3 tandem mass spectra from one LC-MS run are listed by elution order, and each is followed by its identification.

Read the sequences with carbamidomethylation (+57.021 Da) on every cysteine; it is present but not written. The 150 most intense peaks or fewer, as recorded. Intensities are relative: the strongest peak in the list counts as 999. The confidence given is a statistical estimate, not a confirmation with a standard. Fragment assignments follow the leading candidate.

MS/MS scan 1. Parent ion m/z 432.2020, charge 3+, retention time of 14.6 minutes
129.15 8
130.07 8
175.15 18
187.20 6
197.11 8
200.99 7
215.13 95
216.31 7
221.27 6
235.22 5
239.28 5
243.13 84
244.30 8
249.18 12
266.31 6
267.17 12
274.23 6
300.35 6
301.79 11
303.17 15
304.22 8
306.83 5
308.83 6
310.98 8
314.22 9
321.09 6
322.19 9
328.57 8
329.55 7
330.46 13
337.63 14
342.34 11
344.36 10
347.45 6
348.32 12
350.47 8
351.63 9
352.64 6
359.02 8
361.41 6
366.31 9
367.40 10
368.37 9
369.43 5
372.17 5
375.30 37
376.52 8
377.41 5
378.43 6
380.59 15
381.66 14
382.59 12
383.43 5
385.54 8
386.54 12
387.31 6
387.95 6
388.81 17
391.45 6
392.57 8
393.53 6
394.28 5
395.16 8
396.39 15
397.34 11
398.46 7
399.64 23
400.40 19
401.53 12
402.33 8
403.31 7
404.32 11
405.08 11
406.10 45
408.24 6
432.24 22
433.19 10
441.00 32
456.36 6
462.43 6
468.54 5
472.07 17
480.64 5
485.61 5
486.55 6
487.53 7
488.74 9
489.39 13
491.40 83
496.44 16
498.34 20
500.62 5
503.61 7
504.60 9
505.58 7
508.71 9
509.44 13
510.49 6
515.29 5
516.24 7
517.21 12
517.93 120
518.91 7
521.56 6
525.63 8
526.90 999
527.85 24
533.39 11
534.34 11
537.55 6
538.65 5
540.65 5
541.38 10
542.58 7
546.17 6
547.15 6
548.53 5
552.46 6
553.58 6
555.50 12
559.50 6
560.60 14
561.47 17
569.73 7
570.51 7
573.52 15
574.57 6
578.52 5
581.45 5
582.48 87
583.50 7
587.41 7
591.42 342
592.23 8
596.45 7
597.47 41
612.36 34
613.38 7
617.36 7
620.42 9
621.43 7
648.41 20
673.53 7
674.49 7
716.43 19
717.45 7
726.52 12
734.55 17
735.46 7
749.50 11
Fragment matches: 215.13: a2, 243.13: b2, 375.30: y7(2+), 399.64: b8(2+), 441.00: y8(2+), 491.40: y9(2+), 517.93: y10-H2O(2+), 526.90: y10(2+), 582.48: y11-H2O(2+), 591.42: y11(2+), 612.36: y6, 613.38: y6 13C
Top hit: IEATMHGGGHER (99%)
Cleavages seen: 7 of 11; Precursor neutral mass: 1293.584 Da

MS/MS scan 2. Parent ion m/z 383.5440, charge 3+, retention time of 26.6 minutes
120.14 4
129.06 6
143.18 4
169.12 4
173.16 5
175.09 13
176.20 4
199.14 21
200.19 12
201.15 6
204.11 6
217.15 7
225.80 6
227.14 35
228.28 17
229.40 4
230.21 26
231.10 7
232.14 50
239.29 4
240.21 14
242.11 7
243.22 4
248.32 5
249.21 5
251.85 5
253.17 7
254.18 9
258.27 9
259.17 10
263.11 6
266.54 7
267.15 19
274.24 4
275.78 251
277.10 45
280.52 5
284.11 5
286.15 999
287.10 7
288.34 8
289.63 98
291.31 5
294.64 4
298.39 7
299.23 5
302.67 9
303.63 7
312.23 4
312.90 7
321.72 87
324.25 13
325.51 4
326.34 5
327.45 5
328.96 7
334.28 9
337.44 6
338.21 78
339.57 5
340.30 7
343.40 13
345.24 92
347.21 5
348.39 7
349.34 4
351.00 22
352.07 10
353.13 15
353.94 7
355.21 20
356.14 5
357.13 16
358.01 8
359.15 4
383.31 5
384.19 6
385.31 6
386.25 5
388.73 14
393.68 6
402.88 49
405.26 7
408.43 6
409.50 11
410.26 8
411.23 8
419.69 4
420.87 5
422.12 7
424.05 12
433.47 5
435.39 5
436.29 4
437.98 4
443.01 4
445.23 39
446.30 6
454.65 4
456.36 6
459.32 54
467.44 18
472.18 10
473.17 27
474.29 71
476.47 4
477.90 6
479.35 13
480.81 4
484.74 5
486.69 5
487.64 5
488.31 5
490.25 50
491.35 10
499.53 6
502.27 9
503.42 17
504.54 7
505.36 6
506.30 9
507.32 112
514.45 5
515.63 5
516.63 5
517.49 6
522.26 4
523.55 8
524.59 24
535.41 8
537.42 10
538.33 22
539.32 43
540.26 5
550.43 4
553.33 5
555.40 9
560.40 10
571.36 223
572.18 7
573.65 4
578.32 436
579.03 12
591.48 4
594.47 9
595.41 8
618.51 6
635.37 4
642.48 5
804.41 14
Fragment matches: 232.14: y2, 286.15: y5(2+), 289.63: b7(2+), 321.72: y6(2+), 338.21: b8(2+), 345.24: y3, 402.88: b9(2+), 459.32: b10(2+), 474.29: y4, 507.32: b6, 539.32: y11(2+), 571.36: y5, 572.18: y5 13C, 578.32: b7
Top hit: AAHAGVAPELGR (99%)
Cleavages seen: 6 of 11; Precursor neutral mass: 1147.610 Da

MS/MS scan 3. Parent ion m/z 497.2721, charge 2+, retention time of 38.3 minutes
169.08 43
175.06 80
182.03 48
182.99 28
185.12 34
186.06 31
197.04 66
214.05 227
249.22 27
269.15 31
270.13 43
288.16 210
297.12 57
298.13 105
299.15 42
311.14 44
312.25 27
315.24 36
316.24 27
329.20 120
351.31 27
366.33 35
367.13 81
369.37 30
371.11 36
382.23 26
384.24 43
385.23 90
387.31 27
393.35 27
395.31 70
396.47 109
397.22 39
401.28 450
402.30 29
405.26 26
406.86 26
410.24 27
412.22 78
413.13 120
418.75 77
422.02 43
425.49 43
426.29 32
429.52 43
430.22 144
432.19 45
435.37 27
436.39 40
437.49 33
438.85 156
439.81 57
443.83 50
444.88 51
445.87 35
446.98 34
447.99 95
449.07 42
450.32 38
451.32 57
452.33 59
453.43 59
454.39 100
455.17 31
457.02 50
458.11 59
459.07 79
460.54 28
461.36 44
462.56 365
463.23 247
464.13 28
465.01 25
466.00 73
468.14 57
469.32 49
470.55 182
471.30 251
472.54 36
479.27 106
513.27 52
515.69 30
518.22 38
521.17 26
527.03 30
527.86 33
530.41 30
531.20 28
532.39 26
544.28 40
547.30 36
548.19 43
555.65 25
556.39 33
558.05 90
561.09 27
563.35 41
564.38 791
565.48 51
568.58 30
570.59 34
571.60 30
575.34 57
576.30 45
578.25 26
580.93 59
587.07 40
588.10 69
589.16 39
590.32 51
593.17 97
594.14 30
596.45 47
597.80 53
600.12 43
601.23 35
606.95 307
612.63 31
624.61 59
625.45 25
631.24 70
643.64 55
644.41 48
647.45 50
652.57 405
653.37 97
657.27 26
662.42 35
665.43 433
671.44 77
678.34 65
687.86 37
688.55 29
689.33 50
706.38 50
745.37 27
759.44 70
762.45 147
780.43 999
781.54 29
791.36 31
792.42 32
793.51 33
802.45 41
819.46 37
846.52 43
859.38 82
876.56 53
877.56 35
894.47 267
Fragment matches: 175.06: y1, 214.05: b2, 288.16: y2, 311.14: b3-H2O, 329.20: b3, 401.28: y3, 402.30: y3 13C, 412.22: b4-H2O, 413.13: b4-NH3, 430.22: b4, 438.85: y7-H2O(2+), 447.99: y7(2+), 564.38: y4, 565.48: y4 13C, 593.17: b5, 594.14: b5 13C, 665.43: y5, 689.33: b6-NH3, 706.38: b6, 762.45: y6-H2O, 780.43: y6, 781.54: y6 13C, 802.45: b7-NH3, 819.46: b7, 894.47: y7
Top hit: VNDTYILR (99%)
Cleavages seen: 7 of 7; Precursor neutral mass: 992.530 Da

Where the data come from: The protein sample was treated with trypsin for digestion. Fragment m/z values are accurate only to about 0.5.